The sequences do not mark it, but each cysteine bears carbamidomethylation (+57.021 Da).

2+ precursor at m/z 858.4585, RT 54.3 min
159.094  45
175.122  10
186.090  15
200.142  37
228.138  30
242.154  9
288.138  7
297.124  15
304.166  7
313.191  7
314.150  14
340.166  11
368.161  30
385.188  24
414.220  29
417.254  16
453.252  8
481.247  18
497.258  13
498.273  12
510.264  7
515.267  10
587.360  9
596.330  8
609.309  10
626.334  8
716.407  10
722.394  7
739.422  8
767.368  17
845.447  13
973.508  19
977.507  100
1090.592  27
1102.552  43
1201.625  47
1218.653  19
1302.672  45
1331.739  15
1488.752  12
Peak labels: 186.090 -> b2; 242.154 -> int IQ; 297.124 -> b4-NH3; 313.191 -> int AIQ; 314.150 -> b4; 368.161 -> b5-NH3; 385.188 -> b5; 481.247 -> b6-NH3; 498.273 -> b6; 510.264 -> y4; 609.309 -> b7-NH3; 626.334 -> b7; 722.394 -> b8-NH3; 739.422 -> b8; 767.368 -> y7; 977.507 -> y9; 1090.592 -> y10; 1201.625 -> y11-NH3; 1218.653 -> y11; 1331.739 -> y12
Proposed sequence: ANAGAIQLPIGAEDTFK [0.98]
Modifications: none | Theoretical neutral mass: 1714.8890 Da | Mass error: +7.8 ppm | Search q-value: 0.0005 | Precursor neutral mass: 1714.902 Da | Residues the ladder does not order: A1-N2, A3-G4, P9-I10, G11-E13, D14-K17

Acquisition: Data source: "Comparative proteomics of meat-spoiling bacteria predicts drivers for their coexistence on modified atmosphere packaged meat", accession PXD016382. Sample conditions: material: bacterial cells; medium: meat simulation medium; time: exponential growth phase. The protein sample was treated with trypsin for digestion. MS instrument: Q Exactive HF-X | fragmentation: HCD.